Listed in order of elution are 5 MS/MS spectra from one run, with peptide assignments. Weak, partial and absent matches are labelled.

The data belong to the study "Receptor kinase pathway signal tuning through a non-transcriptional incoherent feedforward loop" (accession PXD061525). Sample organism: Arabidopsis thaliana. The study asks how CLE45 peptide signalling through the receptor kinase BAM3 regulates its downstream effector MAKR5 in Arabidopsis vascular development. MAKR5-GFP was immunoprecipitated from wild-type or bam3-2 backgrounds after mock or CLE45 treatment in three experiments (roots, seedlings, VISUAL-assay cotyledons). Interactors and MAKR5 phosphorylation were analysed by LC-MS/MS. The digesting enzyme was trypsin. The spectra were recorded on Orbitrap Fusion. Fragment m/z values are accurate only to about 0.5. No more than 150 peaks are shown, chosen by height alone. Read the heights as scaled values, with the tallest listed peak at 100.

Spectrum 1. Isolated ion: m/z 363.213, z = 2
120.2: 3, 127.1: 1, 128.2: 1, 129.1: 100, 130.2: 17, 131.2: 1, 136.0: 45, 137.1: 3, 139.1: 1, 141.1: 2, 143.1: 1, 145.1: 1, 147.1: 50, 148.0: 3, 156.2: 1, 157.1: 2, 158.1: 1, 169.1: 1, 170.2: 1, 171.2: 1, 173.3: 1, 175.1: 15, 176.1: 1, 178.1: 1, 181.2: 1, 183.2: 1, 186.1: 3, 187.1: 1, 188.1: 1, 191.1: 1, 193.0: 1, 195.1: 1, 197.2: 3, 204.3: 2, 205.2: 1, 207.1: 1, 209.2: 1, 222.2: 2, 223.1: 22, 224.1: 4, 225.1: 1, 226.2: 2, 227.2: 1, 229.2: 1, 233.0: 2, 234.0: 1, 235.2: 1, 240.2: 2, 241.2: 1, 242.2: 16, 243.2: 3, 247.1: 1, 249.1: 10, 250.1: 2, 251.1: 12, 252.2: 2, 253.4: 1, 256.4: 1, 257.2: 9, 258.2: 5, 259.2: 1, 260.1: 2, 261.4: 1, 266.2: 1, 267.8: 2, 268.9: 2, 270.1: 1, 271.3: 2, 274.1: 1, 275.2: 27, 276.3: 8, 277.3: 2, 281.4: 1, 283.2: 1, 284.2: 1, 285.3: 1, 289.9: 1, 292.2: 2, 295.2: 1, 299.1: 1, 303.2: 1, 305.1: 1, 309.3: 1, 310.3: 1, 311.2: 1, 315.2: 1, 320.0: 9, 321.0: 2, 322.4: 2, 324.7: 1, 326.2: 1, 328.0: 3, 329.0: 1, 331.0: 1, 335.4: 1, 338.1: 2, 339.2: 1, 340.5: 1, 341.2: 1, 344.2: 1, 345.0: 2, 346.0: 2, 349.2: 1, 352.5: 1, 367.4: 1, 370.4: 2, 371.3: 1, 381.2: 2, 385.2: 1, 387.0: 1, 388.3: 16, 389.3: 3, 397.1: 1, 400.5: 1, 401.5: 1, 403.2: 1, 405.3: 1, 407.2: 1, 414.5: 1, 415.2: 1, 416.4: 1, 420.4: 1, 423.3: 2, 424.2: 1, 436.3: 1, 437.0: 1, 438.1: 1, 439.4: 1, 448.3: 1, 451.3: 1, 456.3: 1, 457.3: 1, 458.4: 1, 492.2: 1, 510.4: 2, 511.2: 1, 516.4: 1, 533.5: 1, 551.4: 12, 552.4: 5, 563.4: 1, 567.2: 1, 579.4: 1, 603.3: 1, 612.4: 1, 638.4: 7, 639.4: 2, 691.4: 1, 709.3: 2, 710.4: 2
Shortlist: no confident match

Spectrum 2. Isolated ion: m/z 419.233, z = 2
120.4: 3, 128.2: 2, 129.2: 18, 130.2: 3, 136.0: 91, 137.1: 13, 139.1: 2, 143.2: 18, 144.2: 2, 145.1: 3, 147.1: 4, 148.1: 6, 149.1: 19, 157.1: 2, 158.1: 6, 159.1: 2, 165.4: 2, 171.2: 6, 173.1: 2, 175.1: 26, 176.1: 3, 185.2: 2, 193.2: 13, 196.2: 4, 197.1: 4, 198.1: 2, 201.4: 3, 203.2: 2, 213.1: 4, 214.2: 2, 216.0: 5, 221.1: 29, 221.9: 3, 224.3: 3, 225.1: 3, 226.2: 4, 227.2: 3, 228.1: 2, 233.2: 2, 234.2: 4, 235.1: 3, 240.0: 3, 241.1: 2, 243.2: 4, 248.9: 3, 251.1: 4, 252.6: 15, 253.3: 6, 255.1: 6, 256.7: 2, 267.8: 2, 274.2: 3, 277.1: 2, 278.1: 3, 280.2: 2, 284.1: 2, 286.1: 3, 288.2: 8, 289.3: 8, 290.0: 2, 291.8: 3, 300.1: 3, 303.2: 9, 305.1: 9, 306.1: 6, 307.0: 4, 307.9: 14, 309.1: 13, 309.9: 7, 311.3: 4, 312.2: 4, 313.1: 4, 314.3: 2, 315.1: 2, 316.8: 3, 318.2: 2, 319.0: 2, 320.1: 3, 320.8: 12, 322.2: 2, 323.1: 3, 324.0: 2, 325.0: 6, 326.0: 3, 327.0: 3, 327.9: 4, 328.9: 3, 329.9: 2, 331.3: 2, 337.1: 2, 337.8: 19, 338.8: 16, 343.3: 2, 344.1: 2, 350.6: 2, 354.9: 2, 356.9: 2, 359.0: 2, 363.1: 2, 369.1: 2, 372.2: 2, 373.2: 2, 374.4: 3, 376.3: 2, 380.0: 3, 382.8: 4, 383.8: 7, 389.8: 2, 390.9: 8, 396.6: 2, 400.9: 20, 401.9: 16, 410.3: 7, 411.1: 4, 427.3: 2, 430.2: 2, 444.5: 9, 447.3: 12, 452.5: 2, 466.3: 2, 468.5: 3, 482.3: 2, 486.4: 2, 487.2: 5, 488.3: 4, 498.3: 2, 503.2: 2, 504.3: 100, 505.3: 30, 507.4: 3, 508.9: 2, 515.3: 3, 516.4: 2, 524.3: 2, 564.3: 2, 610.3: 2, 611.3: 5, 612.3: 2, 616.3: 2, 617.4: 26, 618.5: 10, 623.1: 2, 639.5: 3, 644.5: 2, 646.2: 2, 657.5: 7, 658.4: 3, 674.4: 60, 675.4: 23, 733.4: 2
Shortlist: no reliable match

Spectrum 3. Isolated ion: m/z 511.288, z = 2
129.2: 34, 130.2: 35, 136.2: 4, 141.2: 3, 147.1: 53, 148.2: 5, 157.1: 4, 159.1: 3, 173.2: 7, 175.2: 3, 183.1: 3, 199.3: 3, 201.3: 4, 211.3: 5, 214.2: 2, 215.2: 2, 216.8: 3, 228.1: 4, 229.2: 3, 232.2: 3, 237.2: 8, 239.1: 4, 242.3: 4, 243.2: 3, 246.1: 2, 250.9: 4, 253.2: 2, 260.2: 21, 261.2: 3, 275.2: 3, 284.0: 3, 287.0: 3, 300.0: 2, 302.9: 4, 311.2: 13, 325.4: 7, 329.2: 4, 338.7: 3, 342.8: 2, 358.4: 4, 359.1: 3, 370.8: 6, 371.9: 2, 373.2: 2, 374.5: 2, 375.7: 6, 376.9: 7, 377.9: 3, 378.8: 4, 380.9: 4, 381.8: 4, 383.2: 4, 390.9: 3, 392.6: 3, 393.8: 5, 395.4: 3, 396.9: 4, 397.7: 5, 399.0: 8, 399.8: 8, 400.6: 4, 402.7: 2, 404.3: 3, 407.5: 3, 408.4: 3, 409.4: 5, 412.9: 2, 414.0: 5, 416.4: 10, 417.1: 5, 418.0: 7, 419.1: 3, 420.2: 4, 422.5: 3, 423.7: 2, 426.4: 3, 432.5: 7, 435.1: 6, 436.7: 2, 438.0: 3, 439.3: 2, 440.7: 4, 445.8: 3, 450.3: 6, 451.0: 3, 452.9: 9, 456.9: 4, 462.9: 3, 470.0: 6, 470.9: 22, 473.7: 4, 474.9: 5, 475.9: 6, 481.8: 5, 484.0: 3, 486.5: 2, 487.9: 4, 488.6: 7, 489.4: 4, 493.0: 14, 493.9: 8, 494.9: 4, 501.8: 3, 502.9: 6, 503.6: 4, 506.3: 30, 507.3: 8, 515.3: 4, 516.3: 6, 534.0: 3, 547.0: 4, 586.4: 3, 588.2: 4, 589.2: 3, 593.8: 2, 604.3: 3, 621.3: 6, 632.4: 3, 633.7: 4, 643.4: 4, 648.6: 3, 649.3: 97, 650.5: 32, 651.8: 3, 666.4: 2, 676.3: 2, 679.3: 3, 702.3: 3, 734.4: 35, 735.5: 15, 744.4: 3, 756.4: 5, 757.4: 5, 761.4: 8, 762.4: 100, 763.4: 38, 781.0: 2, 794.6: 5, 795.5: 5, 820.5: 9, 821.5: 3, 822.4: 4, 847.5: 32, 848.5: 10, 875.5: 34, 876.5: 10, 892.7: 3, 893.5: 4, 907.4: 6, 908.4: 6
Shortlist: no confident match

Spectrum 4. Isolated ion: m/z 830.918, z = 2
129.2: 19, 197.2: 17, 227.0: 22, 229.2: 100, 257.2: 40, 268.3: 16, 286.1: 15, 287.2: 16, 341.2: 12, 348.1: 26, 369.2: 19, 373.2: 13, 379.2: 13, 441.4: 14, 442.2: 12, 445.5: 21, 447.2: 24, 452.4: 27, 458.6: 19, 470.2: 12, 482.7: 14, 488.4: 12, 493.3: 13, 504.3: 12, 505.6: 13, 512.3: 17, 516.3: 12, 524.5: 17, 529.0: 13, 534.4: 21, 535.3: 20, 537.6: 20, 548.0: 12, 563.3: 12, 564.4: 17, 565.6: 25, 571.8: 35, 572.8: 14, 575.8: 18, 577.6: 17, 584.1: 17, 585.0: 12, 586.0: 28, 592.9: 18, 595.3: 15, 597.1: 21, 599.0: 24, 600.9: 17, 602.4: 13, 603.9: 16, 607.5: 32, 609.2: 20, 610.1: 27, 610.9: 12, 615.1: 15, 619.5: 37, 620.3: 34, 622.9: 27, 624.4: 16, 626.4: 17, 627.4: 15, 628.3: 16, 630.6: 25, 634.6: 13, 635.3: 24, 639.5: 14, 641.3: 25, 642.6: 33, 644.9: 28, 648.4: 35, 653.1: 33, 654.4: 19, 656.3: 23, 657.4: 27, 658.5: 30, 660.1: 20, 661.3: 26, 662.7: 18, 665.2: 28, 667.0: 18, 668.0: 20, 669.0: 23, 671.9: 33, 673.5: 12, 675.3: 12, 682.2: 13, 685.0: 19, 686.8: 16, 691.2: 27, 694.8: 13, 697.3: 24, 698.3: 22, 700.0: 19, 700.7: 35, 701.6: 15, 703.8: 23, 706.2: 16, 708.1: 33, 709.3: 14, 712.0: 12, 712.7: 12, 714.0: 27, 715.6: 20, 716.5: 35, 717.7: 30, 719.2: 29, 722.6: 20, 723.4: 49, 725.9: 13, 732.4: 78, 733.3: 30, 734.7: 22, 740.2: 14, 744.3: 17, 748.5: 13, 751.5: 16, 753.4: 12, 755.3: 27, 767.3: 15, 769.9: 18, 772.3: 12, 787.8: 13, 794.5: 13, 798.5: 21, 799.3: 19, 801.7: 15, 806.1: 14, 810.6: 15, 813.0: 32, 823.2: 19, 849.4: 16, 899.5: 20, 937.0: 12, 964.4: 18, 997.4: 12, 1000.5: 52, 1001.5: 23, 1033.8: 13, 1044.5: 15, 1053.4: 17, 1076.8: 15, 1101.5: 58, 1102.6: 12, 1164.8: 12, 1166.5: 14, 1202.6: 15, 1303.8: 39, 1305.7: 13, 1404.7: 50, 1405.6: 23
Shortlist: unassigned

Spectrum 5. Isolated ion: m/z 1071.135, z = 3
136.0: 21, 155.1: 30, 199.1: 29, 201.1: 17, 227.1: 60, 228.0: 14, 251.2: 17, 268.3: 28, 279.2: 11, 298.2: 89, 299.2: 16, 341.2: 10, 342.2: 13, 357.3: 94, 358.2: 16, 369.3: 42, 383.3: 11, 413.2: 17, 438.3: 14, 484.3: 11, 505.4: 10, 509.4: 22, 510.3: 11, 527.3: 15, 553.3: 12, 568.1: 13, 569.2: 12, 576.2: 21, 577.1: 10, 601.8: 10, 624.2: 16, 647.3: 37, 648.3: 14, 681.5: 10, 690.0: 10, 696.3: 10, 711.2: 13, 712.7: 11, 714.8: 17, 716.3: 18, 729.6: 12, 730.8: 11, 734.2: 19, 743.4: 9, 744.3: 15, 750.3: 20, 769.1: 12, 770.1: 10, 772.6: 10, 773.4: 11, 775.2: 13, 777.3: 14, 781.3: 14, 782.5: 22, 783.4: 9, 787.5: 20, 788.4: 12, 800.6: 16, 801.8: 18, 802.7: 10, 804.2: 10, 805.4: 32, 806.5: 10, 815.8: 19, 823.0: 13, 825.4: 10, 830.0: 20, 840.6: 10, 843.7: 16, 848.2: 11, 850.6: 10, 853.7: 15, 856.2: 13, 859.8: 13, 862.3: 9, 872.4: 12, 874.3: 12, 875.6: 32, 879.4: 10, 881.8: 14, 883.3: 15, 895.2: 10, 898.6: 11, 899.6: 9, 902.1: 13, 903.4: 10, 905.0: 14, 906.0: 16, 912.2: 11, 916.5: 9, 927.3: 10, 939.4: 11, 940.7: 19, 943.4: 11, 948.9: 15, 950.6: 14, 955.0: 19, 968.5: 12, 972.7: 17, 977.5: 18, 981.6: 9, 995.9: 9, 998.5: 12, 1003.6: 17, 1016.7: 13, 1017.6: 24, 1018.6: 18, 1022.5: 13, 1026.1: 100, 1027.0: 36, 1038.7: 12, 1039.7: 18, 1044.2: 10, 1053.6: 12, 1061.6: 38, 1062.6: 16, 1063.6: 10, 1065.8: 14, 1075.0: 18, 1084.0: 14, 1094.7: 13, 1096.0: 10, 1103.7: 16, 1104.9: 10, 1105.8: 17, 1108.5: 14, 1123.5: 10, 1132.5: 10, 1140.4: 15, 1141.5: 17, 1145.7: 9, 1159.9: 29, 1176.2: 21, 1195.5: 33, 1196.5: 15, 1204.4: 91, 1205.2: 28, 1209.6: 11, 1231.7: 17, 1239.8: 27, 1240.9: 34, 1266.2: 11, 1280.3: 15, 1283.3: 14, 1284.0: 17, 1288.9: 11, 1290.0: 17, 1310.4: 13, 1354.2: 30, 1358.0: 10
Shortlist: no reliable match